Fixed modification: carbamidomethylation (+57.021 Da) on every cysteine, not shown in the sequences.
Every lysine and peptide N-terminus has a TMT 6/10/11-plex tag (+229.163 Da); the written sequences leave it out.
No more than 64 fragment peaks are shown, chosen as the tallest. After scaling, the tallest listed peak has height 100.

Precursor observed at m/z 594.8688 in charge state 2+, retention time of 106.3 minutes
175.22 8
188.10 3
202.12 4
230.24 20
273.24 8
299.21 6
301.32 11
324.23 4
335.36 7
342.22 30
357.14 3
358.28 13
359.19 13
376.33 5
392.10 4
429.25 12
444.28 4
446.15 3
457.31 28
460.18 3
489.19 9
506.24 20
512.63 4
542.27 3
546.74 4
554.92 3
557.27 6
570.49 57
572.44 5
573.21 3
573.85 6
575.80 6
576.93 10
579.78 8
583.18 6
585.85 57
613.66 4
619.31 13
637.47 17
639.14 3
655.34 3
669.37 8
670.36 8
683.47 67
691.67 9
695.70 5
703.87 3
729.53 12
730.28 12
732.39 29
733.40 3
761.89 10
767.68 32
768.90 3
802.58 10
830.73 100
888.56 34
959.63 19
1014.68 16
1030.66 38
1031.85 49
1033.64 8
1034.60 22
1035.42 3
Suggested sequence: AGVLLFPSR (0.99)
Molecular formula: C53[13C]4H94N13[15N]O13 | Theoretical neutral mass: 1187.7229 Da | Precursor error: +0.1 ppm | Explained intensity: 57% | Backbone bonds with an ion: 7 of 8 | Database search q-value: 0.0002 | Organism: Paratrimastix pyriformis
Ions assigned: 175.22: y1; 273.24: a1; 301.32: b1; 342.22: y3-NH3; 358.28: b2; 359.19: y3; 429.25: a3; 457.31: b3; 489.19: y4-NH3; 506.24: y4; 570.49: b4; 585.85: parent-H2O²⁺; 619.31: y5; 683.47: b5; 732.39: y6; 733.40: y6 M+1; 802.58: a6; 830.73: b6; 888.56: y8; 1014.68: b8

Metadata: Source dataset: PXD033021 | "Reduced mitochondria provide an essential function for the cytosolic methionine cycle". Source organism: Paratrimastix pyriformis. Sample conditions: material: cells; tmt channels: differential centrifugation subcellular fractions (LOPIT). The protease here was trypsin. Data were collected with CID fragmentation on Orbitrap Fusion. Fragment tolerance: 0.5 m/z.